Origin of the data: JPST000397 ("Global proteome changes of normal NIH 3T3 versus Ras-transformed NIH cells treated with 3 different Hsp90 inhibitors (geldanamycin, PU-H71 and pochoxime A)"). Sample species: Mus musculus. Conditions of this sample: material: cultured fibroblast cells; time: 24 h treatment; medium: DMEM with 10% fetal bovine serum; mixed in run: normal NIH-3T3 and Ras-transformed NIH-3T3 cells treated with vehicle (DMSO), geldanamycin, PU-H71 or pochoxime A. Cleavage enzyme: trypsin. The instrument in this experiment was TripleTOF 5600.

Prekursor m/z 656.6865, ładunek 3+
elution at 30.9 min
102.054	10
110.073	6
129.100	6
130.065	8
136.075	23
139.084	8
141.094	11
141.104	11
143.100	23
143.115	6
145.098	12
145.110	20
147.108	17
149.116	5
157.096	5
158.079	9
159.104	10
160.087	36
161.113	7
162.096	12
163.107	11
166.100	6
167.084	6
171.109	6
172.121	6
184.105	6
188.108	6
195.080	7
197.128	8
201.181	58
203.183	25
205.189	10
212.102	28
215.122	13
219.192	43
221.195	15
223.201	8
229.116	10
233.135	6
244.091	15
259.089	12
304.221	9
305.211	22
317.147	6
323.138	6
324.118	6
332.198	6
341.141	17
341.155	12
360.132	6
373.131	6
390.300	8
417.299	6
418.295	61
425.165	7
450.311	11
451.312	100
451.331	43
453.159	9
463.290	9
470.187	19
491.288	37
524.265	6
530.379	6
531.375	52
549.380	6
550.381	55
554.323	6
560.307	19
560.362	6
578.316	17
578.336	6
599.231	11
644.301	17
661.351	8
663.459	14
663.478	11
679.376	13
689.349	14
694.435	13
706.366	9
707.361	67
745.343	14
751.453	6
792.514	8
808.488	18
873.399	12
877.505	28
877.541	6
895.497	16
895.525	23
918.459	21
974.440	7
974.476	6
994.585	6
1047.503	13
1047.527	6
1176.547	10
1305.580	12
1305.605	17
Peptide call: (+304.21)-WSEPNEEELVK(+304.21)
Confidence: secure
Chemical formula: C74[13C]14H138N20[15N]2O28 | Backbone bonds with an ion: 9 of 10 | Neutral mass: 1967.038 Da | Order taken from the database: P4-N5
Interpreted peaks: 102.054 (imm E), 305.211 (whole tag), 341.141 (internal-EPN), 373.131 (internal-NEE), 451.312 (y1), 463.290 (a1), 470.187 (internal-EPNE), 491.288 (b1), 550.381 (y2), 560.307 (b2-H2O), 578.316 (b2), 663.478 (y3), 679.376 (a3), 689.349 (b3-H2O), 707.361 (b3), 792.514 (y4), 918.459 (b5), 1047.503 (b6), 1176.547 (b7), 1305.580 (b8)